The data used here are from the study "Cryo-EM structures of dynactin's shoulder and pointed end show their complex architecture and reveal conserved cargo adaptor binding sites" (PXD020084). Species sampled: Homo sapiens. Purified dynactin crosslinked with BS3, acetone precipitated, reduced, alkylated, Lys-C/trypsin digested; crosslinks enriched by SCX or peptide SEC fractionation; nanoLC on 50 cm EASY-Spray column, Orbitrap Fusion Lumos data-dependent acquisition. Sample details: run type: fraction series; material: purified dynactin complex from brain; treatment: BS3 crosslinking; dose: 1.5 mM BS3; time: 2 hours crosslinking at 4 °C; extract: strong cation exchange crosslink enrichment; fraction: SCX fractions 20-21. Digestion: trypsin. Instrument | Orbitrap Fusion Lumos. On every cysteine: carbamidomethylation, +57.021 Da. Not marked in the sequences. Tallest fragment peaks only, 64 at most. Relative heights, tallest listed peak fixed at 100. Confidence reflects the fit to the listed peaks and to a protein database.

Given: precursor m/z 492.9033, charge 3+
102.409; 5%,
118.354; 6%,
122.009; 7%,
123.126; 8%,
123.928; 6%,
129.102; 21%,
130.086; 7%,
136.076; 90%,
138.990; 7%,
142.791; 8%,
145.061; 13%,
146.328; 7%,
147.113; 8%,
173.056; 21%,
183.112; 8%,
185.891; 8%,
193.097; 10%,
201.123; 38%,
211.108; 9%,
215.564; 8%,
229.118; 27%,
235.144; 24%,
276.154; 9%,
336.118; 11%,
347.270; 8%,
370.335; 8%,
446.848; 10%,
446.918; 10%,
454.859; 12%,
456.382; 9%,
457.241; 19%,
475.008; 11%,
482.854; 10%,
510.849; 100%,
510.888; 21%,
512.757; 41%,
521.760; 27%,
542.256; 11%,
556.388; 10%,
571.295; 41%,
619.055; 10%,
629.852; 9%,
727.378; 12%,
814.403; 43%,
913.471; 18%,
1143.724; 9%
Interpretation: DGYVEVSGKHEEK - near certain, 99%
Theoretical neutral mass: 1475.6892 Da; Error: -0.8 ppm; Intensity explained: 57%; Bonds covered: 9 of 12; Protein match: Heat shock protein beta-8 (HSPB8, Q9UJY1); Order not shown by the fragments: D1-G2, G8-K9, H10-E11
Identified fragments:
  129.102 y1-H2O+
  130.086 y1-NH3+
  136.076 immonium Y
  145.061 a2+
  147.113 y1+
  173.056 b2+
  201.123 int. VE-CO
  211.108 int. VE-H2O
  229.118 int. VE
  276.154 y2+
  336.118 b3+
  457.241 y8++
  512.757 y9-H2O++
  521.760 y9++
  542.256 y4+
  571.295 y10++
  727.378 y6+
  814.403 y7+
  913.471 y8+